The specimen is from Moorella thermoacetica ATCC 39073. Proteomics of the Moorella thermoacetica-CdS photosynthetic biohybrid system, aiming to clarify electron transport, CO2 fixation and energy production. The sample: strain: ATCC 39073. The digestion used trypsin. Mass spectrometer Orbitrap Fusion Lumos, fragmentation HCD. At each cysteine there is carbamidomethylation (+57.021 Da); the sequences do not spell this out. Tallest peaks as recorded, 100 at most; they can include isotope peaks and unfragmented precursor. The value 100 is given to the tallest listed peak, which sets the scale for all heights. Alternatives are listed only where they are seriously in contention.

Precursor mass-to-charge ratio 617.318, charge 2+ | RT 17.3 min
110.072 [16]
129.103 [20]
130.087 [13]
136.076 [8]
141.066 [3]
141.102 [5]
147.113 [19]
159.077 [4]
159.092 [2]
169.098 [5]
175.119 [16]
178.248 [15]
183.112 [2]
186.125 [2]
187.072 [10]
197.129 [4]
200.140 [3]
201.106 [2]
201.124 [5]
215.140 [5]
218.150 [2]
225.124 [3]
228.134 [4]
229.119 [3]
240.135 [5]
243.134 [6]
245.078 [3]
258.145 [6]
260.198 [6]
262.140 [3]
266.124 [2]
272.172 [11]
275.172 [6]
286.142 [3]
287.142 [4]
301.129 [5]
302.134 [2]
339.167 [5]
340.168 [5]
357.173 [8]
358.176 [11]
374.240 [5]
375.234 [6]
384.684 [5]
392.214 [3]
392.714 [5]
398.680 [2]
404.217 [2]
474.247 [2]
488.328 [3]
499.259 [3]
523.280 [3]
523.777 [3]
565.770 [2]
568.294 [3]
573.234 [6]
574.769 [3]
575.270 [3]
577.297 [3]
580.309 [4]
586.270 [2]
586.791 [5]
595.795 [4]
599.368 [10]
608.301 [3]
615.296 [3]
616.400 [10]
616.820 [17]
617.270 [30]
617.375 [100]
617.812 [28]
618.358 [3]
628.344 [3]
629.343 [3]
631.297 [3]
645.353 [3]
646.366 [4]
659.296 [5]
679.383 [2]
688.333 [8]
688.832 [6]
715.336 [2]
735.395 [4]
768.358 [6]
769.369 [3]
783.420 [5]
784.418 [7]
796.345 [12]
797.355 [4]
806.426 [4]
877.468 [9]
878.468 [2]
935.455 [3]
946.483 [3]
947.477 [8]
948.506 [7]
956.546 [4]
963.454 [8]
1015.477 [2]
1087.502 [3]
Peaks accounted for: 129.103 (y1-H2O), 147.113 (y1), 130.087 (y1-NH3), 877.468 (y9), 357.173 (b4), 948.506 (y10), 258.145 (a3), 339.167 (b4-H2O), 806.426 (y8), 735.395 (y7), 286.142 (b3), 523.280 (y11++), 499.259 (b6), 878.468 (y9 isotope)
Best match: TSPAAATAETSVK
Estimated confidence: secure, 99%
Other possibilities: none close
Calculated mass: 1232.6248 Da
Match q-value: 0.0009
Precursor neutral mass: 1232.621 Da
Peptide ends: one end was not made by the enzyme
Residues the ladder does not order: T1-S2, T7-V12